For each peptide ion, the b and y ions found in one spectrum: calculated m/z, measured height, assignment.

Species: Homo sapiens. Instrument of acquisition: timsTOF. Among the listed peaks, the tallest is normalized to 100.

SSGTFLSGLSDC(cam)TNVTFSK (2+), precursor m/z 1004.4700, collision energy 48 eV
productMz=333.140 height=23 ann=b4
productMz=381.213 height=100 ann=y3
productMz=480.209 height=89 ann=b5
productMz=482.261 height=59 ann=y4
productMz=581.329 height=9 ann=y5
productMz=593.293 height=64 ann=b6
productMz=680.325 height=94 ann=b7
productMz=695.372 height=34 ann=y6
productMz=737.346 height=82 ann=b8
productMz=796.420 height=19 ann=y7
productMz=850.430 height=67 ann=b9
productMz=937.463 height=18 ann=b10
productMz=956.451 height=78 ann=y8
productMz=1052.490 height=75 ann=b11
productMz=1071.478 height=56 ann=y9
productMz=1158.510 height=63 ann=y10
productMz=1271.594 height=72 ann=y11
productMz=1328.615 height=27 ann=y12
productMz=1415.647 height=51 ann=y13
productMz=1526.679 height=36 ann=b15
productMz=1528.731 height=18 ann=y14

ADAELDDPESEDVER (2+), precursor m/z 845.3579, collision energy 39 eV
productMz=304.162 height=91 ann=y2
productMz=387.151 height=83 ann=b4
productMz=403.230 height=58 ann=y3
productMz=500.235 height=59 ann=b5
productMz=518.257 height=40 ann=y4
productMz=615.262 height=70 ann=b6
productMz=647.299 height=77 ann=y5
productMz=730.289 height=68 ann=b7
productMz=734.332 height=100 ann=y6
productMz=863.374 height=47 ann=y7
productMz=956.384 height=47 ann=b9
productMz=960.427 height=91 ann=y8
productMz=1075.454 height=43 ann=y9
productMz=1172.459 height=41 ann=b11
productMz=1190.481 height=66 ann=y10
productMz=1303.565 height=66 ann=y11
productMz=1386.554 height=57 ann=b13

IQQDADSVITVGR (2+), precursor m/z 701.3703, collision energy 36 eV
productMz=232.140 height=10 ann=y2
productMz=242.150 height=20 ann=b2
productMz=331.209 height=19 ann=y3
productMz=370.208 height=28 ann=b3
productMz=432.257 height=23 ann=y4
productMz=485.235 height=14 ann=b4
productMz=545.341 height=100 ann=y5
productMz=556.273 height=6 ann=b5
productMz=644.409 height=12 ann=y6
productMz=671.299 height=11 ann=b6
productMz=731.441 height=61 ann=y7
productMz=758.332 height=12 ann=b7
productMz=846.468 height=57 ann=y8
productMz=857.400 height=10 ann=b8
productMz=917.505 height=36 ann=y9
productMz=970.484 height=9 ann=b9
productMz=1032.532 height=32 ann=y10
productMz=1160.591 height=46 ann=y11
productMz=1170.600 height=5 ann=b11
productMz=1288.649 height=13 ann=y12

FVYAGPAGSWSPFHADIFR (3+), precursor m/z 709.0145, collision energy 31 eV
productMz=410.207 height=33 ann=b3
productMz=538.266 height=68 ann=b5
productMz=550.298 height=24 ann=y4
productMz=710.344 height=63 ann=y12^2+
productMz=758.394 height=68 ann=y6
productMz=794.389 height=100 ann=y14^2+
productMz=822.900 height=76 ann=y15^2+
productMz=850.409 height=21 ann=b9
productMz=858.418 height=62 ann=y16^2+
productMz=939.950 height=45 ann=y17^2+
productMz=1002.516 height=31 ann=y8
productMz=1089.548 height=12 ann=y9

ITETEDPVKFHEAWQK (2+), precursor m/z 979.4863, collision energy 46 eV
productMz=461.251 height=69 ann=y3
productMz=532.288 height=44 ann=y4
productMz=661.330 height=100 ann=y5
productMz=689.299 height=21 ann=b6
productMz=786.352 height=27 ann=b7
productMz=945.458 height=33 ann=y7
productMz=1073.553 height=23 ann=y8

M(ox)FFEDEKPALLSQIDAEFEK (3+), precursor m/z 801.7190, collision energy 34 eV
productMz=295.111 height=27 ann=b2
productMz=423.224 height=31 ann=y3
productMz=442.180 height=78 ann=b3
productMz=533.756 height=100 ann=y9^2+
productMz=552.266 height=29 ann=y4
productMz=571.222 height=28 ann=b4
productMz=590.298 height=45 ann=y10^2+
productMz=623.304 height=10 ann=y5
productMz=669.326 height=31 ann=b11^2+
productMz=682.359 height=7 ann=y12^2+
productMz=730.885 height=29 ann=y13^2+
productMz=738.330 height=34 ann=y6
productMz=776.871 height=35 ann=b13^2+
productMz=815.292 height=32 ann=b6
productMz=851.415 height=18 ann=y7
productMz=916.967 height=32 ann=y16^2+
productMz=979.473 height=29 ann=y8
productMz=981.489 height=22 ann=y17^2+
productMz=1055.023 height=36 ann=y18^2+
productMz=1066.505 height=26 ann=y9
productMz=1128.557 height=32 ann=y19^2+
productMz=1292.673 height=12 ann=y11
productMz=1337.645 height=20 ann=b11
productMz=1424.677 height=32 ann=b12

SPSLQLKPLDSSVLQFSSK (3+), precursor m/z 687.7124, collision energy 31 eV
productMz=272.124 height=82 ann=b3
productMz=468.245 height=100 ann=y4
productMz=482.795 height=72 ann=b9^2+
productMz=513.267 height=50 ann=b5
productMz=596.304 height=89 ann=y5
productMz=627.340 height=85 ann=b12^2+
productMz=654.346 height=99 ann=y12^2+
productMz=709.388 height=28 ann=y6
productMz=754.446 height=53 ann=b7
productMz=808.456 height=68 ann=y7
productMz=838.965 height=57 ann=y15^2+
productMz=895.507 height=60 ann=y16^2+
productMz=939.023 height=19 ann=y17^2+
productMz=987.549 height=10 ann=y18^2+
productMz=1097.547 height=47 ann=y10

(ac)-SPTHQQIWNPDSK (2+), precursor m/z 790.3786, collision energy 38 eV
productMz=560.267 height=50 ann=y5
productMz=593.268 height=26 ann=b5
productMz=721.326 height=75 ann=b6
productMz=746.347 height=73 ann=y6
productMz=859.431 height=100 ann=y7
productMz=987.489 height=48 ann=y8

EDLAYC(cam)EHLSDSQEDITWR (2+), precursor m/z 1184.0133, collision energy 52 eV
productMz=429.198 height=59 ann=b4
productMz=575.330 height=33 ann=y4
productMz=592.261 height=41 ann=b5
productMz=881.335 height=54 ann=b7
productMz=1018.393 height=31 ann=b8
productMz=1034.490 height=100 ann=y8
productMz=1333.536 height=38 ann=b11
productMz=1349.633 height=39 ann=y11

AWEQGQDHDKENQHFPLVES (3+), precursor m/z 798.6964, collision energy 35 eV
productMz=334.161 height=21 ann=y3
productMz=515.225 height=100 ann=b4
productMz=572.246 height=79 ann=b5
productMz=790.379 height=92 ann=y13^2+
productMz=925.896 height=11 ann=b15^2+
productMz=940.432 height=57 ann=y16^2+
productMz=1080.498 height=71 ann=b18^2+
productMz=1199.569 height=51 ann=y10

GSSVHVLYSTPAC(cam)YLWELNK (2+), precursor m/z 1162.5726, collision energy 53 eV
productMz=468.220 height=63 ann=b5
productMz=503.282 height=100 ann=y4
productMz=567.289 height=78 ann=b6
productMz=680.373 height=76 ann=b7
productMz=802.446 height=54 ann=y6
productMz=843.436 height=48 ann=b8
productMz=930.468 height=59 ann=b9
productMz=1031.516 height=44 ann=b10
productMz=1644.773 height=40 ann=y13

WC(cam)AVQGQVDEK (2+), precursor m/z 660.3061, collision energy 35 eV
productMz=276.155 height=46 ann=y2
productMz=347.117 height=61 ann=b2
productMz=391.182 height=100 ann=y3
productMz=490.251 height=14 ann=y4
productMz=517.223 height=29 ann=b4
productMz=618.309 height=83 ann=y5
productMz=675.331 height=42 ann=y6
productMz=803.389 height=41 ann=y7
productMz=902.458 height=6 ann=y8
productMz=973.495 height=40 ann=y9
productMz=1133.526 height=19 ann=y10